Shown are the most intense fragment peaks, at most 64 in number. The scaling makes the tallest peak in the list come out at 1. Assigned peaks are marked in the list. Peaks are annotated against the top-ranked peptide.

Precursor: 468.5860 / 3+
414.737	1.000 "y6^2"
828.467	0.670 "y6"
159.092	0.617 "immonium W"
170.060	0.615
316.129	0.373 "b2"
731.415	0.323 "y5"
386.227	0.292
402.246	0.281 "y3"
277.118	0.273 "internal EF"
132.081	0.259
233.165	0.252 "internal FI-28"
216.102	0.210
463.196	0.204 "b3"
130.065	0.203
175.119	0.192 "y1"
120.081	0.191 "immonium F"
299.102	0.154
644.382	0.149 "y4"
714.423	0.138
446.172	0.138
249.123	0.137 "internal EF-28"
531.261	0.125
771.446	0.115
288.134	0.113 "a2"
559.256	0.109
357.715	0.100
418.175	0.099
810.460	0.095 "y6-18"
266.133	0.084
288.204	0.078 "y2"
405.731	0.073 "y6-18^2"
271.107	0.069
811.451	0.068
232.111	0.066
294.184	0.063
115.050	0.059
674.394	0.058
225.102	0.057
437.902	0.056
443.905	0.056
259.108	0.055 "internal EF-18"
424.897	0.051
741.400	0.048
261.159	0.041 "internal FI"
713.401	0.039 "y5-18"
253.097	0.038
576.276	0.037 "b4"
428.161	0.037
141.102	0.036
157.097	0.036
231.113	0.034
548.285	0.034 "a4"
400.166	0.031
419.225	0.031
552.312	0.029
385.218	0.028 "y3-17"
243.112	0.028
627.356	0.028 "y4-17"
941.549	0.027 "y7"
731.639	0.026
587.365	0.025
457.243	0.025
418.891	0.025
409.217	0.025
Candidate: WEFIPSK(+114.04)NLR
Confidence: confident
Modifications: a diglycine remnant of ubiquitin on K7; Molecular formula: C65H98N18O17; Calculated mass: 1402.7357 Da; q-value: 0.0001; From protein: V-type proton ATPase catalytic subunit A (Atp6v1a, P50516); Position in protein: 133-142; Stretches of unproven order: W1-E2

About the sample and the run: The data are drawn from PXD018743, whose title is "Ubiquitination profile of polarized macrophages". Source organism: Mus musculus. Proteolysis: trypsin. Tandem mass spectra were obtained on Q Exactive by means of HCD fragmentation.